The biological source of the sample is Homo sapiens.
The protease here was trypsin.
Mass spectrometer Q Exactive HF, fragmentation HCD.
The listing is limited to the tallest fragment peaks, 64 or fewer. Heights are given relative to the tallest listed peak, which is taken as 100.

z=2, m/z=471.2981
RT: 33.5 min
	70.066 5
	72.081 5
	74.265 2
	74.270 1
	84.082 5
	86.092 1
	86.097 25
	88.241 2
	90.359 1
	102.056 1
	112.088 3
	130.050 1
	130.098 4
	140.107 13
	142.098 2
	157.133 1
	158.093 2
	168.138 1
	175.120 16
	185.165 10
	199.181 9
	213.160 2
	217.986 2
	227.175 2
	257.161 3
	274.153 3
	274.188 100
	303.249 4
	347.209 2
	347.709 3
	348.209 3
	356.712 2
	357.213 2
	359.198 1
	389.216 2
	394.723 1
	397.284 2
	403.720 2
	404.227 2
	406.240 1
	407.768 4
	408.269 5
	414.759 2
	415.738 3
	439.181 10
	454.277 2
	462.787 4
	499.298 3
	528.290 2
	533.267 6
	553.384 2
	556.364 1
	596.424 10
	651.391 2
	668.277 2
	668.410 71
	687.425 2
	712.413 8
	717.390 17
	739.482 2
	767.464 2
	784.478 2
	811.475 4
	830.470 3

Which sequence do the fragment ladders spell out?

The uncharged mass of the precursor at m/z 471.2981 (2+) is 940.582 Da.

y series | from C-terminus | start H2O + H+ (19.018):
y1 175.120: +156.102 = R
y2 274.188: +99.068 = V
y3 389.216: +115.028 = D
MH+ exceeds the last y ion by 552.37, corresponding to residues not identified by this step

From the N-terminus, the b series, with one proton (1.007) as its origin:
b2 213.160: +212.153 = a gap that could be L/I + V
b(n) 397.284: +184.124 = a gap that could be A + L/I
b(n) 553.384: +156.100 = R
b(n) 668.410: +115.026 = D
Going from the last b ion to the whole peptide (MH+ minus water): 255.17 = a gap that could be R + V

So far the sequence reads [212.153][184.124]RDVR, with masses in place of the unread parts.

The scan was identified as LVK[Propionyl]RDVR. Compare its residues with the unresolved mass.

- LV: calculated 212.152, observed 212.153
- K[Propionyl]: calculated 184.121, observed 184.124
Total: 940.582 Da calculated, 940.582 Da from the precursor.

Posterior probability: 0.90
Explained peaks:
175.120 → y(1)
274.188 → y(2)
389.216 → y(3)
414.759 → y(6)++
213.160 → b(2)
397.284 → b(3)
553.384 → b(4)
668.410 → b(5)
158.093 → y(1)-NH3
257.161 → y(2)-NH3
528.290 → y(4)-NH3
712.413 → y(5)-NH3
356.712 → y(5)-NH3++
811.475 → y(6)-NH3
406.240 → y(6)-NH3++
651.391 → b(5)-NH3
185.165 → a(2)
462.787 → precursor-NH3++
72.081 → imm. V
86.097 → imm. L/I
112.088 → imm. R-NH3